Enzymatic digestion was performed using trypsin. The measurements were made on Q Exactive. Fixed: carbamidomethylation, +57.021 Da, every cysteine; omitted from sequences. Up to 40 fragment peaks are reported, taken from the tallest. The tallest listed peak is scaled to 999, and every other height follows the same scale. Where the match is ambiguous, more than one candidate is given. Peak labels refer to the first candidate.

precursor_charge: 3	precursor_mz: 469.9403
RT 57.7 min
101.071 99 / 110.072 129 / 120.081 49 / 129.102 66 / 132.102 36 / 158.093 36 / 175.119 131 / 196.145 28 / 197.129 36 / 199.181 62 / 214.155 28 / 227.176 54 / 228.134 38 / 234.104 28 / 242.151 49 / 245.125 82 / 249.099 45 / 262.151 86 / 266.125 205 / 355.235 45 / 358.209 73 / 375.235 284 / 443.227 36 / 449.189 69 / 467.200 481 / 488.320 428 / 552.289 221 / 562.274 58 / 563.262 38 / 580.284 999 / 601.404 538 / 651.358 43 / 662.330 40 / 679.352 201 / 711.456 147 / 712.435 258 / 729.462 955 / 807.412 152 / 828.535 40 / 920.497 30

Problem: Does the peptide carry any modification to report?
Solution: No reportable modification.

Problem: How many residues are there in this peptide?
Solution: 12 residues long.

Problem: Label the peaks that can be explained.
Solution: 175.119 y1 | 262.151 y2 | 375.235 y3 | 488.320 y4 | 601.404 y5 | 729.462 y6 | 828.535 y7 | 266.125 b2 | 467.200 b4 | 234.104 b4^2 | 580.284 b5 | 679.352 b6 | 807.412 b7 | 920.497 b8 | 158.093 y1-17 | 245.125 y2-17 | 358.209 y3-17 | 711.456 y6-18 | 712.435 y6-17 | 249.099 b2-17 | 449.189 b4-18 | 562.274 b5-18 | 563.262 b5-17 | 662.330 b6-17 | 552.289 a5 | 651.358 a6 | 199.181 int. LI-28 | 214.155 int. QL-28 | 227.176 int. LI | 228.134 int. NL | 242.151 int. QL | 355.235 int. QLI | 443.227 int. QSNL | 101.071 immonium Q | 110.072 immonium H

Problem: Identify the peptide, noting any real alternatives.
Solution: HQSNLVQLILSR (confidence 0.99)

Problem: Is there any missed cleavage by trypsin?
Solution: Zero missed sites.

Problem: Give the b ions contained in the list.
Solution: b2, b4, b5, b6, b7 and b8.

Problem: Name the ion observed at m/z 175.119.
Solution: The m/z 175.119 peak is y1, meaning the last residue (R), charge 1+.

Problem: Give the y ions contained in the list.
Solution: y1, y2, y3, y4, y5, y6 and y7.